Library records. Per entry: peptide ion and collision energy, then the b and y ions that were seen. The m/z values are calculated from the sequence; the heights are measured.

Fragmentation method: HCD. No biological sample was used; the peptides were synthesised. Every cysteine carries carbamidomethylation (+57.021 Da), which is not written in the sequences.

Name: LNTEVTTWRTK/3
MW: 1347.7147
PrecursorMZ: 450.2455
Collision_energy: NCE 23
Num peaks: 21
147.113 1 y1
228.134 19 b2
248.160 1 y2
295.674 1 y4++
329.182 2 b3
346.198 2 y5++
396.722 5 y6++
404.262 2 y3
446.256 16 y7++
458.225 1 b4
510.777 12 y8++
557.293 1 b5
561.301 100 y9++
590.341 6 y4
601.812 2 b10++
618.323 82 y10++
658.341 1 b6
691.389 5 y5
792.436 8 y6
891.505 4 y7
1020.547 1 y8

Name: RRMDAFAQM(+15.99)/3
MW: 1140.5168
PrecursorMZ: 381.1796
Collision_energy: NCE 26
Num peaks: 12
157.108 1 b2++
166.053 32 y1
280.142 25 b4++
294.112 1 y2
315.661 10 b5++
389.195 48 b6++
424.713 100 b7++
488.743 65 b8++
559.277 1 b4
630.314 1 b5
777.382 2 b6
848.420 4 b7

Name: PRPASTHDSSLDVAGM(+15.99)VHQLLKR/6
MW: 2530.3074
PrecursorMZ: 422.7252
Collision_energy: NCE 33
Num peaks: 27
175.119 48 y1
254.161 37 b2
288.144 9 b8+++
303.214 23 y2
317.154 6 b9+++
347.539 5 y8+++
366.546 9 y9+++
374.198 16 b7++
390.225 15 y10+++
397.753 68 y6++
416.298 23 y3
422.251 13 b4
431.712 100 b8++
447.288 32 y7++
475.228 68 b9++
518.744 79 b10++
520.805 18 y8++
529.382 33 y4
549.316 85 y9++
575.286 8 b11++
584.835 87 y10++
610.331 28 b6
632.799 69 b12++
657.441 62 y5
747.390 11 b7
794.500 51 y6
893.568 11 y7

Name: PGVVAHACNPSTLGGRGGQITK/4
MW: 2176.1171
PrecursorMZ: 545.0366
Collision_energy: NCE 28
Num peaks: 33
147.113 17 y1
155.081 13 b2
248.160 7 y2
254.150 7 b3
281.161 18 b6++
316.679 8 b7++
396.695 5 b8++
424.255 7 b5
424.574 9 y13+++
437.249 3 y9++
453.716 14 b9++
493.791 2 y10++
539.611 12 y16+++
544.607 46 b17+++
545.759 5 b11++
561.314 6 b6
585.297 13 y17+++
587.831 8 y12++
606.301 6 b19+++
608.976 15 y18+++
636.357 47 y13++
641.999 30 y19+++
675.022 31 y20+++
693.378 25 y14++
694.029 100 y21+++
773.394 20 y15++
808.912 24 y16++
873.490 4 y9
877.442 5 y17++
906.425 6 b9
908.947 13 b19++
912.960 3 y18++
986.574 2 y10

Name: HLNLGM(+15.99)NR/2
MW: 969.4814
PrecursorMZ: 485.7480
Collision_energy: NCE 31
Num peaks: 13
175.119 10 y1
251.150 100 b2
289.162 2 y2
365.193 8 b3
417.219 1 y7++
478.277 5 b4
493.219 16 y4
535.299 2 b5
606.303 16 y5
682.334 2 b6
720.346 95 y6
796.377 1 b7
833.430 42 y7

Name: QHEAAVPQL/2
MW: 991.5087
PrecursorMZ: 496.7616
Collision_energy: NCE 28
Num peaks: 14
132.102 11 y1
260.160 7 y2
266.125 5 b2
318.659 1 b6++
357.213 71 y3
367.185 4 b7++
395.167 6 b3
431.214 2 b8++
456.282 1 y4
466.204 3 b4
537.242 24 b5
636.310 100 b6
733.363 5 b7
861.421 7 b8

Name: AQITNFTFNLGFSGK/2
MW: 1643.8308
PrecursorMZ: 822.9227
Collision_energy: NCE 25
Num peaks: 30
147.113 3 y1
200.103 100 b2
204.134 7 y2
291.166 18 y3
313.187 26 b3
414.235 13 b4
438.235 7 y4
495.256 23 y5
528.278 4 b5
608.340 10 y6
616.309 2 y11++
666.833 4 y12++
675.346 12 b6
722.383 17 y7
723.375 12 y13++
776.394 3 b7
787.404 2 y14++
869.452 27 y8
923.462 2 b8
970.499 59 y9
1037.505 2 b9
1117.568 38 y10
1150.589 5 b10
1207.611 1 b11
1231.611 44 y11
1332.658 80 y12
1354.679 2 b12
1441.711 1 b13
1445.742 39 y13
1498.733 1 b14

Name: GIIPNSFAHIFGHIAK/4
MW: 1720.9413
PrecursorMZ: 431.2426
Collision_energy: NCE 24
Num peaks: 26
147.113 6 y1
171.113 18 b2
218.150 8 y2
284.197 7 b3
331.234 3 y3
336.695 1 y6++
393.237 3 y7++
409.893 1 y11+++
461.767 4 y8++
468.293 1 y4
469.248 1 b9++
480.258 100 y13+++
497.285 3 y9++
517.953 5 y14+++
525.314 6 y5
570.819 3 y10++
614.335 15 y11++
671.357 26 y12++
672.383 22 y6
719.883 16 y13++
776.425 1 y14++
785.467 9 y7
922.526 2 y8
993.563 1 y9
1140.631 1 y10
1227.663 1 y11